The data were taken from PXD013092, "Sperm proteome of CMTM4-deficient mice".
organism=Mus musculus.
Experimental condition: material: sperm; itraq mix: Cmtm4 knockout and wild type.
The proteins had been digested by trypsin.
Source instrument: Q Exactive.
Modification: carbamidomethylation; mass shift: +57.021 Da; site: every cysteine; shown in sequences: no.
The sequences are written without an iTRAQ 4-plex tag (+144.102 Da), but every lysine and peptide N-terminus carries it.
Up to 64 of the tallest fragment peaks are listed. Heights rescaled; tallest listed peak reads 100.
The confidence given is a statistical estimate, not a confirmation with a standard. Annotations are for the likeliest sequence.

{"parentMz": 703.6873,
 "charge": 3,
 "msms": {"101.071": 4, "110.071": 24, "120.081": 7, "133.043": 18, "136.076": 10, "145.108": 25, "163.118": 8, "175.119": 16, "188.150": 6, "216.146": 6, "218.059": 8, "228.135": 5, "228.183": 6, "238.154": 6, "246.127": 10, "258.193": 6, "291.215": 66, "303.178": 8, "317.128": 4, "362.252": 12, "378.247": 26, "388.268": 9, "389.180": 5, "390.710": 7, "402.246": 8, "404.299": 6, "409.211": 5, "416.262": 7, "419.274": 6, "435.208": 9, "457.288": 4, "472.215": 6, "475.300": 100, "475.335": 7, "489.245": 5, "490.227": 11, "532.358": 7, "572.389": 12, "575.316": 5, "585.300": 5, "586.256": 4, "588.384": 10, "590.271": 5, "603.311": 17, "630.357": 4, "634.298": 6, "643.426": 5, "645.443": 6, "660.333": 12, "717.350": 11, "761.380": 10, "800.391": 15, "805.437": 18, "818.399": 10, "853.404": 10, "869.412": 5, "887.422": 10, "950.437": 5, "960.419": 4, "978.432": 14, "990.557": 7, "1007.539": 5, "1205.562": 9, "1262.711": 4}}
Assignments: {"291.22": "y1", "378.25": "y2", "475.30": "y3", "238.15": "y3^2", "588.38": "y4", "805.44": "y6", "389.18": "b2", "490.23": "b3", "603.31": "b4", "660.33": "b5", "717.35": "b6", "818.40": "b7", "978.43": "b8", "1205.56": "b10", "457.29": "y3-H2O", "472.22": "b3-H2O", "585.30": "b4-H2O", "800.39": "b7-H2O", "960.42": "b8-H2O", "575.32": "a4", "950.44": "a8", "218.06": "int. GC", "228.14": "int. LN", "317.13": "int. VGC", "133.04": "imm(C(cam))", "145.11": "intact tag"}
Putative peptide: N[+0.9840]ETLGGTCLNVGCIPSK, almost certain, 98%
Mods: deamidation on N1
Formula: C82[13C]6H149N23[15N]2O30S2
Backbone bonds with an ion: 13 of 16
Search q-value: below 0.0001
Protein's organism: Mus musculus